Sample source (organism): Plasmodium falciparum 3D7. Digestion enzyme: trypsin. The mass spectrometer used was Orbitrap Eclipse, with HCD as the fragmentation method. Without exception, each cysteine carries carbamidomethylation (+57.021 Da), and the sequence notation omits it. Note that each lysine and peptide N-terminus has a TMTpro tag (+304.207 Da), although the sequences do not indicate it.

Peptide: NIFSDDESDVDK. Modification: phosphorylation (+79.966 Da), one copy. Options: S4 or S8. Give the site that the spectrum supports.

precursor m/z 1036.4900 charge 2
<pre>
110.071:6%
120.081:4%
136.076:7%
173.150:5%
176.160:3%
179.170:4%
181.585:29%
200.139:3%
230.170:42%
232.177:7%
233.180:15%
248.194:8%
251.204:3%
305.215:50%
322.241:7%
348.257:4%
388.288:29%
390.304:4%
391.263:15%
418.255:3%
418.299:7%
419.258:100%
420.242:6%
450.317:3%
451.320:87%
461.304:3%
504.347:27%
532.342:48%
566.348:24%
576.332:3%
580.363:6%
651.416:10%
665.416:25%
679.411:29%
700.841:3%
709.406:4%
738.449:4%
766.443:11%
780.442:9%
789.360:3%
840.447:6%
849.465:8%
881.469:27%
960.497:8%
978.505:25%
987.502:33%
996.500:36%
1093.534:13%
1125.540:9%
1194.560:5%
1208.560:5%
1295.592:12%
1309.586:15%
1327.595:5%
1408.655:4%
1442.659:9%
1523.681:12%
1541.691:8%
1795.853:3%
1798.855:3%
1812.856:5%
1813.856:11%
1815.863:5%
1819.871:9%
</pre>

When tested against b4+ at 766.443, b5+ at 881.469 and b7+ at 1125.540, the placement at S8 holds and the placement at S4 does not. The site is S8, that is, NIFSDDES(ph)DVDK.

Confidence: 99%
Assigned peaks: 451.320 y1+, 566.348 y2+, 665.416 y3+, 780.442 y4+, 419.258 b1+, 532.342 b2+, 679.411 b3+, 766.443 b4+, 881.469 b5+, 996.500 b6+, 1125.540 b7+, 849.465 y5-H3PO4+, 1093.534 y7-H3PO4+, 1208.560 y8-H3PO4+, 1295.592 y9-H3PO4+, 1442.659 y10-H3PO4+, 1194.560 b8-H3PO4+, 1309.586 b9-H3PO4+, 1408.655 b10-H3PO4+, 1523.681 b11-H3PO4+, 391.263 a1+, 504.347 a2+, 651.416 a3+, 738.449 a4+, 987.502 parent-H3PO4++, 120.081 imm F, 305.215 tag ion